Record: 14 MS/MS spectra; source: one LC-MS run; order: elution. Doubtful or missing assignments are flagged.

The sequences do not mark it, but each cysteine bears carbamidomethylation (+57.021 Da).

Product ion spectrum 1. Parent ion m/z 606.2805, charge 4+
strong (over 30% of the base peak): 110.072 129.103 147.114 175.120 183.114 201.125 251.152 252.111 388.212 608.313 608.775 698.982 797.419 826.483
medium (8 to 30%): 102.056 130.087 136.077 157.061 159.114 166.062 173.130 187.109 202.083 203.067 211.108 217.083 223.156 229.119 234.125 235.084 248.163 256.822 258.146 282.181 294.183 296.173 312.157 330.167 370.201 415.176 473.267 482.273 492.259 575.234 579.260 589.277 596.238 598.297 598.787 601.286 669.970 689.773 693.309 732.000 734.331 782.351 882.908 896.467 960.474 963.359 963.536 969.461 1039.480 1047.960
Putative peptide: EVVSDESIDKQNSPQHEETTK and a sodium ion in place of a proton (+21.982 Da), position not fixed by the fragments
Probability correct: 0.40
Ion assignments:
147.11 → y1
248.16 → y2
969.46 → y8
782.35 → y13++
669.97 → y17+++
1047.96 → y18++
698.98 → y18+++
732.00 → y19+++
229.12 → b2
129.10 → y1-H2O
130.09 → y1-NH3
589.28 → y5-H2O
1039.48 → y9-NH3
211.11 → b2-H2O
102.06 → a1
201.13 → a2
312.16 → int ESI-H2O
330.17 → int ESI
110.07 → imm H

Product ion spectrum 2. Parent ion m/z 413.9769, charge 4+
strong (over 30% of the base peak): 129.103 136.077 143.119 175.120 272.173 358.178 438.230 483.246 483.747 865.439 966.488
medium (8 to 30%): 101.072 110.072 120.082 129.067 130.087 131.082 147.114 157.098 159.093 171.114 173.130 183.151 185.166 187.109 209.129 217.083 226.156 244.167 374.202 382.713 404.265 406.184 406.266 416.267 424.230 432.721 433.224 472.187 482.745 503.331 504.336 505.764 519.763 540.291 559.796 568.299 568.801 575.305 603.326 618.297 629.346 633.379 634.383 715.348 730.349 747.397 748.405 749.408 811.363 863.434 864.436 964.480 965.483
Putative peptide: KPQQHQQYIIDPR isolated at M+2
Probability correct: 0.99
Modifications: none
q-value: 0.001
Ion assignments:
175.12 → y1
272.17 → y2
433.22 → y10+++
226.16 → b2
747.40 → b6
374.20 → b6++
438.23 → b7++
519.76 → b8++
209.13 → b2-NH3
101.07 → imm Q
110.07 → imm H
136.08 → imm Y
748.41 → b6 iso1
749.41 → b6 iso2

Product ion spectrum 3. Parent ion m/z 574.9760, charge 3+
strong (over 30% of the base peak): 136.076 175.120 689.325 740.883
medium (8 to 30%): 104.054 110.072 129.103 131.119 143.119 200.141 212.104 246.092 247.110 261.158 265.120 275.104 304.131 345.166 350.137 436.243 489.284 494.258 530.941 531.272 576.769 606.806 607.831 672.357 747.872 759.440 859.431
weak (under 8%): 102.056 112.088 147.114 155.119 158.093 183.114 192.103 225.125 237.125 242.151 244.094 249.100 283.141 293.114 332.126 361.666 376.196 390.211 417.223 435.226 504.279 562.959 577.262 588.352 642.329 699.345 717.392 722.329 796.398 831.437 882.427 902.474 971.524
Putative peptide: LQHESRPDAIATLDR isolated at M+1
Probability correct: 0.99
Modifications: none
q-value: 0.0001
Ion assignments:
175.12 → y1
504.28 → y4
759.44 → y7
971.52 → y9
607.83 → y11++
672.36 → y12++
740.88 → y13++
494.26 → y13+++
242.15 → b2
376.20 → b6++
158.09 → y1-NH3
796.40 → y14-NH3++
225.13 → b2-NH3
102.06 → imm E
110.07 → imm H
112.09 → imm R-NH3

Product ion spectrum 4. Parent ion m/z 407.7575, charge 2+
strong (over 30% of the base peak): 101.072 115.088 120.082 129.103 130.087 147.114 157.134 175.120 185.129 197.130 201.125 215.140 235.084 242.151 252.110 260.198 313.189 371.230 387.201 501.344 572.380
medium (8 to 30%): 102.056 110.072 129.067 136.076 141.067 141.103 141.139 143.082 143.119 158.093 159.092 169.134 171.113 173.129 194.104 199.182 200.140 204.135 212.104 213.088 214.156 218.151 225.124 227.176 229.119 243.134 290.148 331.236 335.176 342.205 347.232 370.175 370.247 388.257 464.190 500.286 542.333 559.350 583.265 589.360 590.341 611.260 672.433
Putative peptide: ELALQIK
Probability correct: 0.85
Modifications: none
Error: +5.4 ppm
Ion assignments:
147.11 → y1
260.20 → y2
388.26 → y3
501.34 → y4
572.38 → y5
243.13 → b2
129.10 → y1-H2O
130.09 → y1-NH3
370.25 → y3-H2O
371.23 → y3-NH3
225.12 → b2-H2O
102.06 → a1
215.14 → a2
313.19 → int ALQ
101.07 → imm Q

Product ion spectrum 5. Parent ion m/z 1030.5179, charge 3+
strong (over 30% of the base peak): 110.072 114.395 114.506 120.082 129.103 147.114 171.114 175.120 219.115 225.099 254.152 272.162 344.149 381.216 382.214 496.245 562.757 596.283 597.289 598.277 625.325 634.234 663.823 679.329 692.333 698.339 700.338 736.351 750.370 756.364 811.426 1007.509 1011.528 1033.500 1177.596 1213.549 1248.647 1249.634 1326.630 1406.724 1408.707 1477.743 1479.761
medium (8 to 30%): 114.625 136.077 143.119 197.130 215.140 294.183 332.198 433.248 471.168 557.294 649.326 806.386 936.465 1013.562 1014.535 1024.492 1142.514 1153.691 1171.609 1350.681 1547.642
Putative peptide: HSNSGLTGSEATALGAGVAGTAGIASVAGHNSHK isolated at M+2
Probability correct: 0.90
Modifications: none
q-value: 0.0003
Ion assignments:
147.11 → y1
679.33 → y6
750.37 → y7
936.47 → y9
1007.51 → y10
1177.60 → y12
1248.65 → y13
1406.72 → y15
1477.74 → y16
225.10 → b2
596.28 → b6
1142.51 → b12
1213.55 → b13
1326.63 → b14
663.82 → b14++
692.33 → b15++
756.36 → b17++
129.10 → y1-H2O
736.35 → b8-H2O
562.76 → b12-H2O++
598.28 → b13-H2O++
1350.68 → b31-NH3++
254.15 → int GLT-H2O
272.16 → int GLT
110.07 → imm H
597.29 → b6 iso1

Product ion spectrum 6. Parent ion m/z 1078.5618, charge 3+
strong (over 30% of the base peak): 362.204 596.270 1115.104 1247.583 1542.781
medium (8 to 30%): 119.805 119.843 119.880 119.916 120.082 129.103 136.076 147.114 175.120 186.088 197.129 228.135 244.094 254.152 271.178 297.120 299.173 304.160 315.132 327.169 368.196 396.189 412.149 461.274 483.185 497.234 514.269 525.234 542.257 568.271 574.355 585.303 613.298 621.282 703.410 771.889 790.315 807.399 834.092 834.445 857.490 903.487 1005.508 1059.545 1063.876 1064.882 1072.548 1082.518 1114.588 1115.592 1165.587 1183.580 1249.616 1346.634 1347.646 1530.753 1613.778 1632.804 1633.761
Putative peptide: LYQSIERDPILQTRPEQFDITQKEER isolated at M+1
Probability correct: 0.60
Ion assignments:
175.12 → y1
304.16 → y2
903.49 → y7
1165.59 → y9
1114.59 → y18++
1005.51 → b8
1072.55 → p-NH3+++
120.08 → imm F
136.08 → imm Y

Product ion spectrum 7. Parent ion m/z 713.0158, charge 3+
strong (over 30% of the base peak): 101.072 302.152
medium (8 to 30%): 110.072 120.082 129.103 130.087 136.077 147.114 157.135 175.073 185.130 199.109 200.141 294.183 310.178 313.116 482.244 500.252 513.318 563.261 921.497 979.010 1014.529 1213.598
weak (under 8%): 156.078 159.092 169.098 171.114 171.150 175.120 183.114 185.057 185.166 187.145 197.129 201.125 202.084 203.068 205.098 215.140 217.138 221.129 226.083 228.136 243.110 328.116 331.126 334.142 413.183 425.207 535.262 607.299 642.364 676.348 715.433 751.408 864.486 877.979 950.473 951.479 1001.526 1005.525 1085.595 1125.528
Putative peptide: DSQVNQNLLESHSFIN[Deamidated]YK
Probability correct: 0.90
Modifications: deamidation on N16
Error: +6.2 ppm
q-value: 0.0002
Ion assignments:
147.11 → y1
310.18 → y2
425.21 → y3
1125.53 → y9
563.26 → y9++
676.35 → y11++
203.07 → b2
331.13 → b3
129.10 → y1-H2O
130.09 → y1-NH3
185.06 → b2-H2O
313.12 → b3-H2O
175.07 → a2
101.07 → imm Q
110.07 → imm H
120.08 → imm F
136.08 → imm Y

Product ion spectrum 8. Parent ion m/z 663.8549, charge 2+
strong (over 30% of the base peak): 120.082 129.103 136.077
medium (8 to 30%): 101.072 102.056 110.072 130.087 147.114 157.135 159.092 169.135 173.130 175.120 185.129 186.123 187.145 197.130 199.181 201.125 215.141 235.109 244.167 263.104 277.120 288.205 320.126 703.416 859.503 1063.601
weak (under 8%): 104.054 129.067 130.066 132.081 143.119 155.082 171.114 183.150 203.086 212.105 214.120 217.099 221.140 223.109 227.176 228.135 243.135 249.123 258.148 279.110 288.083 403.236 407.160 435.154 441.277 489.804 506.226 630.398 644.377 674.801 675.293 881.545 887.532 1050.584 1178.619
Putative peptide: FDGFGVSLINTR isolated at M+1
Probability correct: 0.99
Modifications: none
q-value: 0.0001
Ion assignments:
175.12 → y1
703.42 → y6
859.50 → y8
1063.60 → y10
1178.62 → y11
263.10 → b2
320.13 → b3
235.11 → a2
120.08 → imm F

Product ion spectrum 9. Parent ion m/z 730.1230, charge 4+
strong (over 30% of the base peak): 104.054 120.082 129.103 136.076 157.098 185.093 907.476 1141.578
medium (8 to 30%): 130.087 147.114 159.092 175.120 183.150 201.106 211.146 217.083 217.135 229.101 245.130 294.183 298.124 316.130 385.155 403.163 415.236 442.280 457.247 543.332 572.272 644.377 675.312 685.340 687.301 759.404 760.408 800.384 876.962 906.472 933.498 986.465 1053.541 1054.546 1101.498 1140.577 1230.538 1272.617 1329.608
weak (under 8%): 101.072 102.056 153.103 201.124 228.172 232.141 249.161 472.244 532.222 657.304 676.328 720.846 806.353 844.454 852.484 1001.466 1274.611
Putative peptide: APSAFNSMPFLTDEEKQGLYLEATKK isolated at M+2
Probability correct: 0.60
Ion assignments:
147.11 → y1
852.48 → y7
876.96 → y15++
933.50 → y16++
675.31 → b7
806.35 → b8
129.10 → y1-H2O
130.09 → y1-NH3
760.41 → y13-NH3++
657.30 → b7-H2O
101.07 → imm Q
102.06 → imm E
104.05 → imm M
120.08 → imm F
136.08 → imm Y

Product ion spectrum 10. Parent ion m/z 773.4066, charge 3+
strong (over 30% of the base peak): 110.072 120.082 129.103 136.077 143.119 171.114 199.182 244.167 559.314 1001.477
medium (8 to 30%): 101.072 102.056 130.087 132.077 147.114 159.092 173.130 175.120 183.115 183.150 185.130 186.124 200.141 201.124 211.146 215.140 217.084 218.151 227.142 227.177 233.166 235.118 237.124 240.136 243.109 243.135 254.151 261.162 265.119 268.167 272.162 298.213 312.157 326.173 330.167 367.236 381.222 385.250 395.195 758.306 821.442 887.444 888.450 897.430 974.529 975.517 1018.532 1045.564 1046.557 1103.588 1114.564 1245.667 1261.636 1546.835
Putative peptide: GITYNQPLGLFINN[Deamidated]EYVHPK
Probability correct: 0.80
Runners-up: GITYNQPLGLFIN[Deamidated]NEYVHPK, 0.05
The peaks do not settle the modification site.
Ion assignments (top candidate):
147.11 → y1
244.17 → y2
381.22 → y3
887.44 → y7
1001.48 → y8
1114.56 → y9
1261.64 → y10
821.44 → y14++
171.11 → b2
272.16 → b3
129.10 → y1-H2O
130.09 → y1-NH3
227.14 → y2-NH3
254.15 → b3-H2O
143.12 → a2
183.15 → int PL-CO
211.15 → int PL
215.14 → int IT
233.17 → int LF-CO
235.12 → int HP
237.12 → int TY-CO
243.11 → int NQ
261.16 → int LF
265.12 → int TY
268.17 → int PLG
101.07 → imm Q
102.06 → imm E
110.07 → imm H
120.08 → imm F
136.08 → imm Y

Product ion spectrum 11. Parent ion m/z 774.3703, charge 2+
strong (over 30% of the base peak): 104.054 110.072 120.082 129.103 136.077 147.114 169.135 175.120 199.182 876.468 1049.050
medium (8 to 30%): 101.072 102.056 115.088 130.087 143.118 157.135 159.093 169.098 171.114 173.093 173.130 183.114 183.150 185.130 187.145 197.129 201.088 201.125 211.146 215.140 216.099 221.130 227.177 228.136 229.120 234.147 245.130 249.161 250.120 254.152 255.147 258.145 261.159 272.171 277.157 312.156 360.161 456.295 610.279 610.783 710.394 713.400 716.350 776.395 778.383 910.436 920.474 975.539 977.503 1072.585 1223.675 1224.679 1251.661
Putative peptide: LDMMYLMANDLSK isolated at M+3
Probability correct: 0.65
Ion assignments:
147.11 → y1
234.15 → y2
778.38 → y7
229.12 → b2
360.16 → b3
129.10 → y1-H2O
130.09 → y1-NH3
201.13 → a2
104.05 → imm M
136.08 → imm Y

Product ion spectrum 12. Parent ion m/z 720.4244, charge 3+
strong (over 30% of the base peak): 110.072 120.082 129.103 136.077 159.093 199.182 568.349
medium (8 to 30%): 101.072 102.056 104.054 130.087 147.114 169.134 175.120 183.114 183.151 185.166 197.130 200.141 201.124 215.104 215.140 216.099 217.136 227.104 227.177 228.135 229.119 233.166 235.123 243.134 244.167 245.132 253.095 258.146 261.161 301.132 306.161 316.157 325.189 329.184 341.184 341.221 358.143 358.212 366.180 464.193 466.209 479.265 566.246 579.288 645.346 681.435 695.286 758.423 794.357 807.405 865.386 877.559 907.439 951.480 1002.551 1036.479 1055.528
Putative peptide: ILNWYILHDLPVIPINPK isolated at M+1
Probability correct: 0.90
Modifications: none
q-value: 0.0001
Ion assignments:
147.11 → y1
244.17 → y2
358.21 → y3
568.35 → y5
681.44 → y6
877.56 → y8
227.18 → b2
341.22 → b3
129.10 → y1-H2O
130.09 → y1-NH3
341.18 → y3-NH3
199.18 → a2
325.19 → int PIN
366.18 → int LHD
464.19 → int NWY
479.27 → int ILHD
110.07 → imm H
136.08 → imm Y
159.09 → imm W

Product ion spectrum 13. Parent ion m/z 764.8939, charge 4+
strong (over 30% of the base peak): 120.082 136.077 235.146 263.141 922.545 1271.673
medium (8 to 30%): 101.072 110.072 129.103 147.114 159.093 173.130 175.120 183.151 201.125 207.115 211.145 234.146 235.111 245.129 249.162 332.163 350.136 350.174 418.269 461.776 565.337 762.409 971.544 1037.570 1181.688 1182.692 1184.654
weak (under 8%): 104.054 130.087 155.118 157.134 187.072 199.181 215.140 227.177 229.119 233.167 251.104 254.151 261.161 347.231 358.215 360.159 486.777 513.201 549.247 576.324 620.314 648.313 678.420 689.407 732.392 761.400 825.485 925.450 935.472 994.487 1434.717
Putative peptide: VIEIEDDEYLFRVYSFDPFIFALSK isolated at M+1
Probability correct: 0.99
Modifications: none
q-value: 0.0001
Ion assignments:
147.11 → y1
234.15 → y2
347.23 → y3
418.27 → y4
565.34 → y5
678.42 → y6
825.49 → y7
922.55 → y8
461.78 → y8++
1037.57 → y9
1184.65 → y10
1271.67 → y11
129.10 → y1-H2O
130.09 → y1-NH3
201.13 → y4-NH3++
207.12 → int SF-CO
233.17 → int LF-CO
235.11 → int SF
235.15 → int VY-CO
245.13 → int PF
251.10 → int YS
261.16 → int LF
263.14 → int VY
332.16 → int VYS-H2O
350.14 → int SFD
350.17 → int VYS
358.22 → int PFI
360.16 → int FDP
513.20 → int YSFD
576.32 → int PFIFA
689.41 → int PFIFAL
120.08 → imm F
136.08 → imm Y

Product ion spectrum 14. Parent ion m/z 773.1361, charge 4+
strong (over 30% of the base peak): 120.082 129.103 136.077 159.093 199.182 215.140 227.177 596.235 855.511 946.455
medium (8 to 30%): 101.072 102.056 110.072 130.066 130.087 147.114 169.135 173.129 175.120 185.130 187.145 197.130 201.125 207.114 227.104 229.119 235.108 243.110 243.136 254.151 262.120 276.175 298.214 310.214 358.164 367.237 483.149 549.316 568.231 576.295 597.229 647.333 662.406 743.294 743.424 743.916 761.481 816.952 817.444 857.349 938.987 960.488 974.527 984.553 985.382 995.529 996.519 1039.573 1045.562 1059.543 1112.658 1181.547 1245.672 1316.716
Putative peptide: HDDDIFNQLLEDFPEFKEPSNVAVIR isolated at M+2
Probability correct: 0.85
Modifications: none
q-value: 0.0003
Ion assignments:
175.12 → y1
855.51 → y8
984.55 → y9
1112.66 → y10
743.42 → y13++
816.95 → y14++
938.99 → y16++
995.53 → y17++
483.15 → b4
596.24 → b5
743.29 → b6
857.35 → b7
358.16 → int LED
101.07 → imm Q
102.06 → imm E
110.07 → imm H
120.08 → imm F

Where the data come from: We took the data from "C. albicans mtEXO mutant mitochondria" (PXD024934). The sample material stems from Candida albicans. Sample conditions: material: isolated mitochondria; extract: FASP trypsin digest. The digestion used trypsin. Spectra from LTQ Orbitrap Elite, fragmentation method HCD.